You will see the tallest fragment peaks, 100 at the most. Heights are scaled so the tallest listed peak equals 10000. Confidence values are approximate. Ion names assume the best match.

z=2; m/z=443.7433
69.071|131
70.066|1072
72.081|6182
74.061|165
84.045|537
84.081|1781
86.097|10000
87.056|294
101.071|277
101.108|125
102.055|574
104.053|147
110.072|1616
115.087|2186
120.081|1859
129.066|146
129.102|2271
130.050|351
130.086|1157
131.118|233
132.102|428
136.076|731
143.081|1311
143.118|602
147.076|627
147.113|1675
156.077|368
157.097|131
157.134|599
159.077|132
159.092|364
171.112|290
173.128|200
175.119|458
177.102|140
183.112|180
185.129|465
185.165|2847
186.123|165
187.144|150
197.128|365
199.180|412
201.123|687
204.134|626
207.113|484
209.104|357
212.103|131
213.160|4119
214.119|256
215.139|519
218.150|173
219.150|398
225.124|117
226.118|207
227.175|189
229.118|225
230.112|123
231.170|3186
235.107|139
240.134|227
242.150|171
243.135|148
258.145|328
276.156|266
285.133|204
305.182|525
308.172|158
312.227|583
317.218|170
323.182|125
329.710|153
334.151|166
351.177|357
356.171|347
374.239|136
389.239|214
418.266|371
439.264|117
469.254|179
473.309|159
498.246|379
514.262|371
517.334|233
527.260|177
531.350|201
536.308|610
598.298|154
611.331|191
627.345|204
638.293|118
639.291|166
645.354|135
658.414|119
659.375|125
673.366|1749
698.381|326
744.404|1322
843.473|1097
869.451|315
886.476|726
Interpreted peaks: 147.113 y1 +K, 276.156 y2 +E, 389.239 y3 +L, 536.308 y4 +F, 673.366 y5 +H, 744.404 y6 +A, 143.081 b1 +[Carbamyl]-V, 214.119 b2 +A, 351.177 b3 +H, 498.246 b4 +F, 611.331 b5 +L, 129.102 y1-H2O, 130.086 y1-NH3, 258.145 y2-H2O, 115.087 a1, 186.123 a2, 323.182 a3, 886.476 prec, 209.104 AH internal, 215.139 LE-CO internal, 225.124 LE-H2O internal, 243.135 LE internal, 285.133 HF internal, 356.171 AHF internal, 469.254 AHFL internal, 527.260 HFLE internal, 72.081 imm V, 84.045 imm E-H2O, 84.081 imm K-NH3, 86.097 imm L/I, 101.108 imm K, 102.055 imm E, 110.072 imm H, 120.081 imm F
Best match: [Carbamyl]-VAHFLEK
Confidence: probable, 85%
Other candidates: something unlisted (unlikely, 15%)
Mods: carbamylation on the N-terminus
Calculated monoisotopic mass: 885.4709 Da
Precursor mass error: +1.3 ppm
Explained intensity: 58%
Cleavages seen: 6 of 6
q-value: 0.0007
Protein match: Coatomer subunit beta' (NEMVEDRAFT_v1g239070, A7RL77)

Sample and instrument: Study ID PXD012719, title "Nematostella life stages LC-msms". Sample organism: Nematostella vectensis. Peptides were generated by digestion with trypsin. Instrument used: Q Exactive. Fragment peaks have been charge-reduced to 1+ wherever their charge could be determined.